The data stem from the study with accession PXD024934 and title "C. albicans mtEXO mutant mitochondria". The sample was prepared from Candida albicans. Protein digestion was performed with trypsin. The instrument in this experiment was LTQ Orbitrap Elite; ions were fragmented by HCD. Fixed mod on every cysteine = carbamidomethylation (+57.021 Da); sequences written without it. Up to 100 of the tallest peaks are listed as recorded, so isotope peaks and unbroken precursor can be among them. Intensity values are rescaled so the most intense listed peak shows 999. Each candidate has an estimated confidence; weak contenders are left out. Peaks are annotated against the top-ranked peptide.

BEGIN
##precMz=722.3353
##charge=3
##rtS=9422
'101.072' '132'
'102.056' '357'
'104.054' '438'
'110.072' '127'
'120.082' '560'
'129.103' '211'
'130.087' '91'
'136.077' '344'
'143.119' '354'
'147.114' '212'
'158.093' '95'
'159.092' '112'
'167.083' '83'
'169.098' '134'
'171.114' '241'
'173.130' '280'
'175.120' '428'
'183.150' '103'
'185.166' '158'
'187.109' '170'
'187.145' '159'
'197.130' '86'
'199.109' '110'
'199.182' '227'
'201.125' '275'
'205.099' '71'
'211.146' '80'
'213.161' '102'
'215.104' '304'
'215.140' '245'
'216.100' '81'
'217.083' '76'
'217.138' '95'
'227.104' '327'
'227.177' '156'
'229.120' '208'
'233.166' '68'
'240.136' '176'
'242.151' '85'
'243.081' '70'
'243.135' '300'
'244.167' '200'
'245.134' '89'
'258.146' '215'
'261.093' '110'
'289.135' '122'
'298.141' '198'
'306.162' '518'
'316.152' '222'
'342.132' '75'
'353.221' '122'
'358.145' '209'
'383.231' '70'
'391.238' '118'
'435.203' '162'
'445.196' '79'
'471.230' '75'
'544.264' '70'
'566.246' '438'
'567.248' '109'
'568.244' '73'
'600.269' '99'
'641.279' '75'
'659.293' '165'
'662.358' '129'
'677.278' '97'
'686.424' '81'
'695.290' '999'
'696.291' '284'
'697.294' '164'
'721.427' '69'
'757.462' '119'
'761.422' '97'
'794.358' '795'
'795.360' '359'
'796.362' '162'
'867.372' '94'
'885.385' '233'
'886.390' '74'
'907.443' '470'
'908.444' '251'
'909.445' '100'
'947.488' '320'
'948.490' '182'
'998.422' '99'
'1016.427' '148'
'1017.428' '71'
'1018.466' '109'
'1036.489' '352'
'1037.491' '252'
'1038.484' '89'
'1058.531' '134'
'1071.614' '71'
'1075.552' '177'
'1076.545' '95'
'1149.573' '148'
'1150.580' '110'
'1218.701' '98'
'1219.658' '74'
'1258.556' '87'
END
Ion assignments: y5 at 695.290, y6 at 794.358, y2 at 306.162, y7 at 907.443, y4 at 566.246, imm(M) at 104.054, y1 at 175.120, y6 M+1 at 795.360, imm(E) at 102.056, y8 at 1036.489, int. PE at 227.104, b2 at 215.104, int. LE at 243.135, y5 M+1 at 696.291, int. ID-CO at 201.125, y8 M+1 at 1037.491, y7 M+1 at 908.444, int. TI at 215.140, b8 at 885.385, b3 at 316.152, int. PEM at 358.145, int. ID at 229.120, b3-H2O at 298.141, a2 at 187.109, b6 at 659.293, y5 M+2 at 697.294, y3 at 435.203, y6 M+2 at 796.362, int. TI-CO at 187.145, int. LV-CO at 185.166, b9 at 1016.427, y9 at 1149.573, y2-NH3 at 289.135, y9 M+1 at 1150.580, int. PE-CO at 199.109, int. EM at 261.093, y8-H2O at 1018.466, y4 M+1 at 567.248, int. LV at 213.161, y7 M+2 at 909.445, int. PEMLE at 600.269, b9-H2O at 998.422, y5-H2O at 677.278, int. ML-CO at 217.138, y1-NH3 at 158.093, b8-H2O at 867.372, int. ML at 245.134, b11 at 1258.556, int. TI-H2O at 197.130, int. DTID at 445.196, int. DT at 217.083, b6-H2O at 641.279, int. DPE at 342.132, int. PEML at 471.230, b8 M+1 at 886.390, b9 M+1 at 1017.428, int. EM-H2O at 243.081, b5 at 544.264
Best candidate: VDTIDDPEMLELVEMEMR (confidence 99%)
Modifications: none; Molecular formula: C90H149N21O34S3; Monoisotopic mass: 2163.9738 Da; Order not fixed by the main ion series: V1-D2, I4-D5, P7-E8